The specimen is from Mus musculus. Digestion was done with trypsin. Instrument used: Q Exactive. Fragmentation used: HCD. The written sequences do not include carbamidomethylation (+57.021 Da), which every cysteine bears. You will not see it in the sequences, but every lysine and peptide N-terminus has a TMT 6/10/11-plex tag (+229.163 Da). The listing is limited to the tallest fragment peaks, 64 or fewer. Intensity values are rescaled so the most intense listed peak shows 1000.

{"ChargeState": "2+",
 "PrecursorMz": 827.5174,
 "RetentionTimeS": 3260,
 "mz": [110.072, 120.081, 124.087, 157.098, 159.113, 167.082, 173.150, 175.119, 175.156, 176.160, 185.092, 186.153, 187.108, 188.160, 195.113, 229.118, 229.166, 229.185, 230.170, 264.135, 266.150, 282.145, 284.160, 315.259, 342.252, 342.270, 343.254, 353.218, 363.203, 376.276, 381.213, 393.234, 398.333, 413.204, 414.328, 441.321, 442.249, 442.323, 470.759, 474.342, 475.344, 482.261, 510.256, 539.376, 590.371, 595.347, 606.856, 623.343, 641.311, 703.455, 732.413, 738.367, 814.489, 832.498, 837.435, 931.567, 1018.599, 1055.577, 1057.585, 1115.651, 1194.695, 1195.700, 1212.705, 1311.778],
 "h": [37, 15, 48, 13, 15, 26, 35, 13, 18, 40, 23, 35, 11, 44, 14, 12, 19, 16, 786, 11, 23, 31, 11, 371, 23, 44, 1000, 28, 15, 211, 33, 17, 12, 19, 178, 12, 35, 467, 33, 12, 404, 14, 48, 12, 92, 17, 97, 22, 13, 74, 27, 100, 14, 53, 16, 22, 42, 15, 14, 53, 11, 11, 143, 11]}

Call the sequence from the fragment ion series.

The precursor m/z of 827.5174 at charge 2+ translates to a neutral mass of 1653.020 Da.

y series, read from the C-terminus, beginning at water plus a proton (19.018):
y1 376.276: +357.258 = K(+229.16)
y2 475.344: +99.068 = V
y3 590.371: +115.027 = D
y4 703.455: +113.084 = L/I
y5 832.498: +129.043 = E
y6 931.567: +99.069 = V
y7 1018.599: +87.032 = S
y8 1115.651: +97.052 = P
y9 1212.705: +97.054 = P
y10 1311.778: +99.073 = V
Step from the last y ion to MH+: 342.25 = L/I with the terminal +229.16

Reading the b ions from the N-terminus, with a proton (1.007) as the start:
b1 343.254: +342.247 = L/I with the terminal +229.16
b2 442.323: +99.069 = V
b3 539.376: +97.053 = P

Calculated mass 1653.012 Da; matched peptide LVPPSVELDVK. The masses do not tell L from I, so that choice is not read from the ladders.

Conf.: almost certain
Matched peaks:
int. PS-CO	157.10
int. SV-CO	159.11
int. PS-H2O	167.08
int. PS	185.09
int. SV	187.11
int. PP	195.11
int. VE	229.12
whole tag	230.17
int. PPS-H2O	264.14
int. PSV-H2O	266.15
int. PPS	282.15
int. PSV	284.16
a1	315.26
b1	343.25
y1	376.28
int. VPPS	381.21
int. PSVE	413.20
a2	414.33
b2	442.32
y2	475.34
int. PPSVE	510.26
b3	539.38
y3	590.37
y9²⁺	606.86
int. PPSVEL	623.34
int. PSVELD	641.31
y4	703.46
y5-H2O	814.49
y5	832.50
y6	931.57
y7	1018.60
y8	1115.65
y9-H2O	1194.70
y9-H2O 13C	1195.70
y9	1212.71
y10	1311.78